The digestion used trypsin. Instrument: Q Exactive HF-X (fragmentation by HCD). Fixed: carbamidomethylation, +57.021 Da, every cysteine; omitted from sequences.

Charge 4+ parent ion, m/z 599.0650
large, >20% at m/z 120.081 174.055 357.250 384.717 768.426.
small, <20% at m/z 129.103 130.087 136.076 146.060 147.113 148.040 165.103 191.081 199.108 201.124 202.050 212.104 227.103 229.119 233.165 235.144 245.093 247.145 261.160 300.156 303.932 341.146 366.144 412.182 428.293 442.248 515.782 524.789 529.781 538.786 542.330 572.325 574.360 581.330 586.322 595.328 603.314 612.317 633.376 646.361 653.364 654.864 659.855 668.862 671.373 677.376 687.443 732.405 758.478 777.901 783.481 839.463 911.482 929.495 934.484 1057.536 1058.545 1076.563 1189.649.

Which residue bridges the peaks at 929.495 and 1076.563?
The gap is 147.068, which matches phenylalanine (F), residue mass 147.068.

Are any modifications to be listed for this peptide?
Yes. What should be reported: dioxidation on W12.

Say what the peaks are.
  147.113 y1
  357.250 y3
  542.330 y5
  671.373 y6
  768.426 y7
  384.717 y7 2+
  839.463 y8
  1057.536 y9
  929.495 b8
  1076.563 b9
  538.786 b9 2+
  1189.649 b10
  595.328 b10 2+
  668.862 b11 2+
  777.901 b12 2+
  129.103 y1-H2O
  130.087 y1-NH3
  653.364 y6-H2O
  911.482 b8-H2O
  1058.545 b9-H2O
  529.781 b9-H2O 2+
  586.322 b10-H2O 2+
  659.855 b11-H2O 2+
  199.108 int PE-CO
  201.124 int DL-CO
  227.103 int PE
  229.119 int DL
  233.165 int FI-CO
  247.145 int VF
  261.160 int FI
  341.146 int PEN
  366.144 int FW(+31.99)
  412.182 int APEN
  120.081 Imm-F

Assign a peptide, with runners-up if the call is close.
ESKKEDLVFIFW(+31.99)APENAPLK
Probability: 90%

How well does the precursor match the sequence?
The m/z should be 599.0651 in theory, so the error is -0.2 ppm.

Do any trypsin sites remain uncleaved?
The enzyme failed to cut after K3 and K4, giving a count of 2.